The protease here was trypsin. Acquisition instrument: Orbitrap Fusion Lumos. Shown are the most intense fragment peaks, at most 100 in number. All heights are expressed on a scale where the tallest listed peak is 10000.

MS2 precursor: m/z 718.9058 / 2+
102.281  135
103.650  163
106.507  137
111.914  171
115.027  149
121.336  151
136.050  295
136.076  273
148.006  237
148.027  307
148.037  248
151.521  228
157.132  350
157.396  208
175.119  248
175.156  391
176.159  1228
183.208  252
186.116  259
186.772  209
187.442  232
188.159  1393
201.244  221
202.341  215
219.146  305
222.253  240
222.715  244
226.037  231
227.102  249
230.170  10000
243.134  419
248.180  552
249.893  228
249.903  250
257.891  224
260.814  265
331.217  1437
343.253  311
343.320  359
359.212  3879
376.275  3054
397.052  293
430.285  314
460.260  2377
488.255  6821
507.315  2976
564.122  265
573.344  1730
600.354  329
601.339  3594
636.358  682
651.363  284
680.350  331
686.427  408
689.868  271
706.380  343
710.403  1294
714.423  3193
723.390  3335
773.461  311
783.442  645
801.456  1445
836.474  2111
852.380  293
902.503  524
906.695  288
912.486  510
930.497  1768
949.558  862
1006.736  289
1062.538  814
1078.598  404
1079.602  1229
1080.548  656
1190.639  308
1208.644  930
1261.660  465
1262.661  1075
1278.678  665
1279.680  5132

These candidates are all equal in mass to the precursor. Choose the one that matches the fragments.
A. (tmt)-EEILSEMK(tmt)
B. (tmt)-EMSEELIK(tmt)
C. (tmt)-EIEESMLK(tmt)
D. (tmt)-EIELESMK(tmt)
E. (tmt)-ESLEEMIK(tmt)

A. Matched fragment ions of the b and y series: 13 for A, 3 for B, 5 for C, 9 for D and 3 for E.

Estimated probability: 0.99
Explained peaks:
y1 376.275
y2 507.315
y3 636.358
y4 723.390
y5 836.474
y6 949.558
y7 1078.598
b1 359.212
b2 488.255
b3 601.339
b4 714.423
b5 801.456
b6 930.497
b5-H2O 783.442
b6-H2O 912.486
a1 331.217
a2 460.260
a3 573.344
a4 686.427
a5 773.461
a6 902.503
int EI 243.134
cleaved tag 230.170